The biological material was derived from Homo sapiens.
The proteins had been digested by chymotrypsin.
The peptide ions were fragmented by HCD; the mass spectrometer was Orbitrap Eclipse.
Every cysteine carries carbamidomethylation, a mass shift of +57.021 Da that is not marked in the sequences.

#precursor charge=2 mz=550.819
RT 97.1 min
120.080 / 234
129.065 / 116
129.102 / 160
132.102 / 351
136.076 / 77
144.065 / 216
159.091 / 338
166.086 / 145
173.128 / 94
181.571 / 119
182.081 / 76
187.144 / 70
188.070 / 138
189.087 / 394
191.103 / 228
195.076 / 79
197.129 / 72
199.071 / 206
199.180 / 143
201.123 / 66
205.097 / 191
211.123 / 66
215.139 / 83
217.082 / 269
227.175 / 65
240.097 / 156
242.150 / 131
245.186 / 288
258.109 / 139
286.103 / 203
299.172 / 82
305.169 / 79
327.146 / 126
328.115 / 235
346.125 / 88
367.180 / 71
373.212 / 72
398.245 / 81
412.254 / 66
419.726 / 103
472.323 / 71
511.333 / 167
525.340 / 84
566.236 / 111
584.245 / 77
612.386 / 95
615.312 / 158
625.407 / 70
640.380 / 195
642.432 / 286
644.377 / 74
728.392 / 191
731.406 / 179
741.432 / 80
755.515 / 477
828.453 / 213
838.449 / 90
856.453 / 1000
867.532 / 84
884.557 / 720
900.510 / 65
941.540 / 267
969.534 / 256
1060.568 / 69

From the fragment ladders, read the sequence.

Taking the precursor at m/z 550.819 with its charge of 2+, we get a neutral mass of 1099.623 Da.

y series, C-terminal residue first, counted from water plus a proton (19.018):
y1 132.102: +113.084 = L/I
y2 245.186: +113.084 = L/I
y ion 642.432: +397.246 = a stretch that the mass alone does not identify
y ion 755.515: +113.083 = L/I
y ion 884.557: +129.042 = E
From the last y ion up to MH+: 216.07 = a gap that fits D + T, or E + S (order open)

b ladder, read from the N-terminal end, beginning with a proton (1.007):
b2 217.082: +216.075 = a gap that fits D + T, or E + S (order open)
b3 346.125: +129.043 = E
b5 615.312: +269.187 = a gap that fits L/I + R (order open)
b6 728.392: +113.080 = L/I
b7 856.453: +128.061 = Q
b8 969.534: +113.081 = L/I
Gap from the last b ion to MH+ - H2O: 113.09 = L/I

From b 615.312, y 642.432 and the neutral mass: 156.11 = R

These singly charged ions give only part of the sequence: [gap 216.075]ELRLQLL. L is written for L/I.

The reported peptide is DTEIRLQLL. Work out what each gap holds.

216.075 Da is DT, whose residues add up to 216.075.
Peptide mass: 1099.624 Da (calculated).

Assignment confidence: 99%
Assigned peaks: y1 = 132.102; a2 = 189.087; b2-H2O = 199.071; b2 = 217.082; y2-H2O = 227.175; internal LQ = 242.150; y2 = 245.186; b3-H2O = 328.115; b3 = 346.125; b7-H2O 2+ = 419.726; internal IRLQ = 511.333; b5 = 615.312; y5-NH3 = 625.407; y5 = 642.432; b6 = 728.392; y6 = 755.515; a7 = 828.453; b7-H2O = 838.449; b7 = 856.453; y7-NH3 = 867.532; y7 = 884.557; a8 = 941.540; b8 = 969.534